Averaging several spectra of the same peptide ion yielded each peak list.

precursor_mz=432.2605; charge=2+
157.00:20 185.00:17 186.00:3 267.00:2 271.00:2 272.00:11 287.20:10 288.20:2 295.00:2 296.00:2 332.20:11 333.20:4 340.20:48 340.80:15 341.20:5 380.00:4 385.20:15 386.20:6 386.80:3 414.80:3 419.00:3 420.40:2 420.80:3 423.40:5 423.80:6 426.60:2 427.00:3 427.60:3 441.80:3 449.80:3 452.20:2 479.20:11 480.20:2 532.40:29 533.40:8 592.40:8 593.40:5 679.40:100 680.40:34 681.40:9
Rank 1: AIFFLPR (95%)
Backbone bonds with an ion: 4 of 6
Protein: Putative fibroblast growth factor 1 (fgf1, Q6PBT8)
Peak annotations: 272.00 = y2, 385.20 = y3, 532.40 = y4, 679.40 = y5, 340.20 = y5++, 185.00 = b2, 332.20 = b3, 479.20 = b4, 592.40 = b5, 157.00 = a2 or y1-H2O, 480.20 = b4 iso1, 533.40 = y4 iso1, 680.40 = y5 iso1

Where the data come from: The sample is from Danio rerio. Precursors were fragmented using CID. The fragment scans are low resolution (about ±0.5 m/z).